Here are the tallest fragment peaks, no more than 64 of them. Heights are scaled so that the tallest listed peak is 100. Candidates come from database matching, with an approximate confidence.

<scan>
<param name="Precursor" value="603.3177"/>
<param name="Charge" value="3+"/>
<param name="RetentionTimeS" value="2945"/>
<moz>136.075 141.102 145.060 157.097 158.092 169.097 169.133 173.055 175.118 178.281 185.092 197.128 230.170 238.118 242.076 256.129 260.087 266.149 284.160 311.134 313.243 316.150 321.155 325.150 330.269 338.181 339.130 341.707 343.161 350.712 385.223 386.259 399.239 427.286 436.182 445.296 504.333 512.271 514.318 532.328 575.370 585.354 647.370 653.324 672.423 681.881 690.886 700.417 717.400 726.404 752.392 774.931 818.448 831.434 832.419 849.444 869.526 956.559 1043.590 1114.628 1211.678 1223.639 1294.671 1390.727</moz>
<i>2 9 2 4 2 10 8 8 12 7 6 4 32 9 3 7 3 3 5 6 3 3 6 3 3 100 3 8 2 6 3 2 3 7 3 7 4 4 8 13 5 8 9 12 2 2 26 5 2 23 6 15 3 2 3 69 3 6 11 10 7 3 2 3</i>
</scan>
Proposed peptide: GDSPASSK[TMT6plex]PVSIDYR
Probability correct: 0.99
Mods: a TMT 6/10/11-plex tag on K8; Molecular formula: C75[13C]4H127N20[15N]O27; Precursor error: -0.1 ppm; Matched intensity: 81%; Bonds covered: 10 of 14; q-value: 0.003
Labelled peaks: imm Y 136.075, internal PA-CO 141.102, a2 145.060, internal SP-CO 157.097, y1-NH3 158.092, internal PA 169.097, internal PV-CO 169.133, b2 173.055, y1 175.118, internal SP 185.092, internal PV 197.128, intact tag 230.170, internal SPA-H2O 238.118, b3-H2O 242.076, internal SPA 256.129, b3 260.087, internal PVS-H2O 266.149, internal PVS 284.160, internal SID 316.150, y2-NH3 321.155, y2 338.181, b4-H2O 339.130, internal SPAS 343.161, internal SK[TMT6plex]-H2O 427.286, y3-NH3 436.182, internal SK[TMT6plex] 445.296, internal PVSID 512.271, internal SSK[TMT6plex]-H2O 514.318, internal SSK[TMT6plex] 532.328, y9^2+ 647.370, y5 653.324, y10-H2O^2+ 681.881, y10^2+ 690.886, internal PASSK[TMT6plex] 700.417, y11-H2O^2+ 717.400, y11^2+ 726.404, y6 752.392, y12^2+ 774.931, y13^2+ 818.448, y7-H2O 831.434, y7-NH3 832.419, y7 849.444

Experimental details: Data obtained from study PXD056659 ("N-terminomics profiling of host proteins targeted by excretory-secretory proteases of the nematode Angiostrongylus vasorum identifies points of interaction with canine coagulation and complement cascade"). Organisms in this study: Canis lupus familiaris and Angiostrongylus vasorum. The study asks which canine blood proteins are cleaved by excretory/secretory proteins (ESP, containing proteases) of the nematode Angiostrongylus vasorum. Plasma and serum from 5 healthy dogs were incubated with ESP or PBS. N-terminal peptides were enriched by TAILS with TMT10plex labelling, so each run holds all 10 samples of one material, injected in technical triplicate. The sample was digested using trypsin. Note that the data were acquired on Orbitrap Fusion Lumos with HCD fragmentation.